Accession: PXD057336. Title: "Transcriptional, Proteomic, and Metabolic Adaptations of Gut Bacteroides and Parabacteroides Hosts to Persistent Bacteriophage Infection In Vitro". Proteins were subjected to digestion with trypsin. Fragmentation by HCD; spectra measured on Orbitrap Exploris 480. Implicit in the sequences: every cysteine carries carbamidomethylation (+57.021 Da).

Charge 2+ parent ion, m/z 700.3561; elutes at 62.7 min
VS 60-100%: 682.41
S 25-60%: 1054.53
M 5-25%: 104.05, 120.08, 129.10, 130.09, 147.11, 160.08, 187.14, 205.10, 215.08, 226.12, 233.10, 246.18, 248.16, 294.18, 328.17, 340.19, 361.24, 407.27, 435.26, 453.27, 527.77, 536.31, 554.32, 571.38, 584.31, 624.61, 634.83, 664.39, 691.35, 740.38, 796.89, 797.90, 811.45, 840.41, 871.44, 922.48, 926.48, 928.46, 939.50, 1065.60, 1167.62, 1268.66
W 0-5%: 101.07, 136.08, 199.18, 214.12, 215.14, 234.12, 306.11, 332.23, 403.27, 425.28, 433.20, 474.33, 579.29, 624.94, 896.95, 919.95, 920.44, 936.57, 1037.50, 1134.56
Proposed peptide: MTIDQFNFAGKK (99%)
Modified residues: none
Elemental formula: C63H98N16O18S
Error: +0.8 ppm
Cleavages seen: 8 of 11
Source protein: Phosphoglycerate kinase (pgk, A0A412Y6J1)
Organism: Bacteroides intestinalis
Measured neutral mass: 1398.698 Da
Order taken from the database: F6-F8, G10-K11
Assigned peaks: 1054.53 (y9) | 129.10 (y1-H2O) | 233.10 (b2) | 147.11 (y1) | 1167.62 (y10) | 811.45 (y7) | 205.10 (a2) | 215.08 (b2-H2O) | 584.31 (y10 2+) | 939.50 (y8) | 120.08 (imm. F) | 104.05 (imm. M) | 328.17 (b3-H2O) | 634.83 (y11 2+) | 130.09 (y1-NH3) | 691.35 (p-H2O 2+) | 922.48 (y8-NH3) | 1268.66 (y11) | 527.77 (y9 2+) | 1037.50 (y9-NH3) | 332.23 (y3) | 403.27 (y4) | 101.07 (imm. Q)